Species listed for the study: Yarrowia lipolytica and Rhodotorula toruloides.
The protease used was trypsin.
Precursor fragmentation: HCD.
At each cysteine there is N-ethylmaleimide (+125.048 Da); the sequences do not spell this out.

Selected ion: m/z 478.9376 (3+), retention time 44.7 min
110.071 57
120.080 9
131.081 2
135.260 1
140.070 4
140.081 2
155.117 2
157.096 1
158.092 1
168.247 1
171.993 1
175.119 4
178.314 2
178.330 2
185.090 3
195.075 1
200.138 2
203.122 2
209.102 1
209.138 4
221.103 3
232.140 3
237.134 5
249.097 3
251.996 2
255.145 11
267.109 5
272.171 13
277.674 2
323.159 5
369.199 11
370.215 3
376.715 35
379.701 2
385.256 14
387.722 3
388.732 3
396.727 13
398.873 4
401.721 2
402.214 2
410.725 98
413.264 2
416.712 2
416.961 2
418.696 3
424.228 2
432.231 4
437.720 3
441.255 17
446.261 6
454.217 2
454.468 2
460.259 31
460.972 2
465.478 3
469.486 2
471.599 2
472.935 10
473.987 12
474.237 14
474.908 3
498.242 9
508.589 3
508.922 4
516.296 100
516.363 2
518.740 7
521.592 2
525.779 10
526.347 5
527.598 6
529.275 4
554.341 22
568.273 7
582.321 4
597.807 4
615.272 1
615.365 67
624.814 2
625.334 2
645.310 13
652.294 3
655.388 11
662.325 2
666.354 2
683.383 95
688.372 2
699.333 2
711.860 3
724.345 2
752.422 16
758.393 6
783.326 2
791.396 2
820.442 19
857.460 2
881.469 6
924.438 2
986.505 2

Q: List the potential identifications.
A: RVNALEHVMIPR
Confidence in the match: 0.99
Alternatives: none

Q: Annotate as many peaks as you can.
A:
- 110.071: immonium H
- 120.080: b2-NH3(2+)
- 158.092: y1-NH3
- 175.119: y1
- 209.138: int. HV-CO
- 237.134: int. HV
- 249.097: int. EH-H2O
- 255.145: y2-NH3
- 267.109: int. EH
- 272.171: y2
- 277.674: b5(2+)
- 370.215: b3
- 376.715: y6(2+)
- 385.256: y3
- 401.721: b7-H2O(2+)
- 402.214: b7-NH3(2+)
- 410.725: b7(2+)
- 413.264: a4
- 424.228: b4-NH3
- 432.231: y7-H2O(2+)
- 441.255: b4
- 460.259: b8(2+)
- 472.935: parent-H2O(3+)
- 516.296: y4
- 525.779: b9(2+)
- 526.347: a5
- 554.341: b5
- 582.321: b10(2+)
- 615.365: y5
- 655.388: a6
- 666.354: b6-NH3
- 683.383: b6
- 752.422: y6
- 820.442: b7
- 881.469: y7